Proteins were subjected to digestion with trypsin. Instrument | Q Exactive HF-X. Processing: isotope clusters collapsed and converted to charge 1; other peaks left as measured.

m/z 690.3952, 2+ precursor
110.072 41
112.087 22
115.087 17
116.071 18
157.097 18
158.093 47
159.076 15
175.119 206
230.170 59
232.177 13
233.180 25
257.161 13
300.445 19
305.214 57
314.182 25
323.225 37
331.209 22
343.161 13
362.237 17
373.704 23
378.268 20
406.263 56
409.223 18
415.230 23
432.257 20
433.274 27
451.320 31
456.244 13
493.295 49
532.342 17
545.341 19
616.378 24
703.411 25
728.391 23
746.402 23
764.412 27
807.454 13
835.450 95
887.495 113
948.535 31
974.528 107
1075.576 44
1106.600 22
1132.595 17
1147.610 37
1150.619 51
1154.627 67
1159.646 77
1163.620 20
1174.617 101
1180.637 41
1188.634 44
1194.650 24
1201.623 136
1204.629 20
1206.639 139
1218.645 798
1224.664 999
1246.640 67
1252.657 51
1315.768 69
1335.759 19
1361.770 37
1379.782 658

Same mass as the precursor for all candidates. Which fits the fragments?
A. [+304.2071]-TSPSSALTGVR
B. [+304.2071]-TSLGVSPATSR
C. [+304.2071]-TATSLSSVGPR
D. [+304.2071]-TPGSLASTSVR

A
Ion types: b and y; matched: 14 for A, 5 for B, 3 for C and 4 for D.

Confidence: 0.99
Peaks accounted for: {"Imm-R-NH3": 112.087, "y(1)-NH3": 158.093, "y(1)": 175.119, "y(2)-NH3": 257.161, "whole tag": 305.214, "y(3)-NH3": 314.182, "y(3)": 331.209, "a(1)": 378.268, "b(1)": 406.263, "y(4)-NH3": 415.230, "y(4)": 432.257, "b(2)": 493.295, "y(5)": 545.341, "y(6)": 616.378, "y(7)": 703.411, "b(5)-H2O": 746.402, "b(5)": 764.412, "a(6)": 807.454, "b(6)": 835.450, "y(9)": 887.495, "b(7)": 948.535, "y(10)": 974.528, "b(9)": 1106.600, "parent": 1379.782}